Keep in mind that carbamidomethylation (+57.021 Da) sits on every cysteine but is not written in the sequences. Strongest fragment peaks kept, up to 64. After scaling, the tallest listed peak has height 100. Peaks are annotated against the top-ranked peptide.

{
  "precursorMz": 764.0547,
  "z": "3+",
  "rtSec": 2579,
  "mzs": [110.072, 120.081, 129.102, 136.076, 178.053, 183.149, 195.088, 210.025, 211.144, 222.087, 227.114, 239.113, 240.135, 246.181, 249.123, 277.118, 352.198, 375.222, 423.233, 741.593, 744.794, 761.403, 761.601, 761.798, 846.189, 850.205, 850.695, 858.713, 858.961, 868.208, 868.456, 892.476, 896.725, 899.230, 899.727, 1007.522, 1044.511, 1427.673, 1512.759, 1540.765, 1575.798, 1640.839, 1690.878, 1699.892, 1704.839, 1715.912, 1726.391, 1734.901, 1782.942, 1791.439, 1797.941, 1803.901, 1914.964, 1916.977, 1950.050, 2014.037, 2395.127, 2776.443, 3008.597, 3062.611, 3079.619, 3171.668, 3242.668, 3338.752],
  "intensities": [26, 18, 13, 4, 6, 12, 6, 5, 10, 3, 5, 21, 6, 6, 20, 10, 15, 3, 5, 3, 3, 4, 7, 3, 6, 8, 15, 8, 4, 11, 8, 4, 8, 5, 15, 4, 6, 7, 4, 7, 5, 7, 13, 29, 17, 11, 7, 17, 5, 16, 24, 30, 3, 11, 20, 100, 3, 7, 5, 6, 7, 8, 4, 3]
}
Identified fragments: 246.18 -> y2, 375.22 -> y3, 1575.80 -> y13, 1704.84 -> y14, 1803.90 -> y15, 1916.98 -> y16, 2014.04 -> y17, 1007.52 -> y17++, 277.12 -> b2, 1640.84 -> y14-CH4SO, 1950.05 -> y17-CH4SO, 249.12 -> a2, 120.08 -> imm F
Peptide candidates:
  FEPLVEDM[Oxidation]QRQWAGLVEKV (highly likely)
PTMs: oxidation on M8; Elemental formula: C103H160N26O31S; Backbone bonds with an ion: 7 of 18; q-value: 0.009; Protein: Apolipoprotein E (APOE, P02649); Species: Homo sapiens; Residues whose order the peaks leave open: F1-E2, D7-V16, K18-V19

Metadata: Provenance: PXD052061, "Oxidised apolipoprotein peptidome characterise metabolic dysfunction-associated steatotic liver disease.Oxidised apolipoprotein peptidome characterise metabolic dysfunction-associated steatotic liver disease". Organism of origin: Homo sapiens. Experimental condition: material: serum. Digestion protocol: none (no protease). Instrument = Q Exactive.